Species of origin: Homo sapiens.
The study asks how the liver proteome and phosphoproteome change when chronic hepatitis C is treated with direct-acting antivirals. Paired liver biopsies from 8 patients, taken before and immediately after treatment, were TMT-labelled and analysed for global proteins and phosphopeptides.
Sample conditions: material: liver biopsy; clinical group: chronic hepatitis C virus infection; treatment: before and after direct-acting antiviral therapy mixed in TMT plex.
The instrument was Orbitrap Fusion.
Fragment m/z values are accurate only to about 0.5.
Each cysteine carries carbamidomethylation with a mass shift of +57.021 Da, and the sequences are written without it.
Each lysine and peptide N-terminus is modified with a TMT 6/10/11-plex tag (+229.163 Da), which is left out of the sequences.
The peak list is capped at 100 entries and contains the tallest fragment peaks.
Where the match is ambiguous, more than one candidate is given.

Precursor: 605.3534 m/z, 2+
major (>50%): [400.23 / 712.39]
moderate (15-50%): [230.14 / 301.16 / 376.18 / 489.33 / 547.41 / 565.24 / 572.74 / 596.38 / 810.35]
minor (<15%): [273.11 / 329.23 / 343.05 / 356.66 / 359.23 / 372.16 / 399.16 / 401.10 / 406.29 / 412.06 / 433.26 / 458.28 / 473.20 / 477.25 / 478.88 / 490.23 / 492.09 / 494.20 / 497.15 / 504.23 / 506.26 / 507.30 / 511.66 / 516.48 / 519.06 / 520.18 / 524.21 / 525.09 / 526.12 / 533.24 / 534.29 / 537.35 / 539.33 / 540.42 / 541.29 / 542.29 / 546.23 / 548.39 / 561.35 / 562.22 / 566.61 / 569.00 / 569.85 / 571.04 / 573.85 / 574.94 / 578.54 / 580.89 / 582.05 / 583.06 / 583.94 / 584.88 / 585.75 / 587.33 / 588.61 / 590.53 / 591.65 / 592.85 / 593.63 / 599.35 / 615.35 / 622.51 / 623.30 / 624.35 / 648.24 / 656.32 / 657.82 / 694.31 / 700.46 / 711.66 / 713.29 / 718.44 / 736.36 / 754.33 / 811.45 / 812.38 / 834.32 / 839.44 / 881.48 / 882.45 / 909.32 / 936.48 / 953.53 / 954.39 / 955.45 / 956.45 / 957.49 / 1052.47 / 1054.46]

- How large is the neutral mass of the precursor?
  Using (m/z − 1.00728) × 2, the mass is 1208.692 Da.

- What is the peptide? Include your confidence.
  AVPGS(+79.97)IK, very strong, 99%

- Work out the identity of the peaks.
  273.11 [a1], 301.16 [b1], 372.16 [a2], 376.18 [y1], 400.23 [b2], 401.10 [b2 13C], 489.33 [y2], 490.23 [y2 13C], 596.38 [precursor-H2O^2+], 615.35 [y4-H3PO4], 623.30 [b5-H3PO4], 624.35 [b5-H3PO4 13C], 656.32 [y3], 712.39 [y5-H3PO4], 736.36 [b6-H3PO4], 810.35 [y5]

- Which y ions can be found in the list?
  y1, y2, y3 and y5.

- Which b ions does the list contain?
  b1 and b2.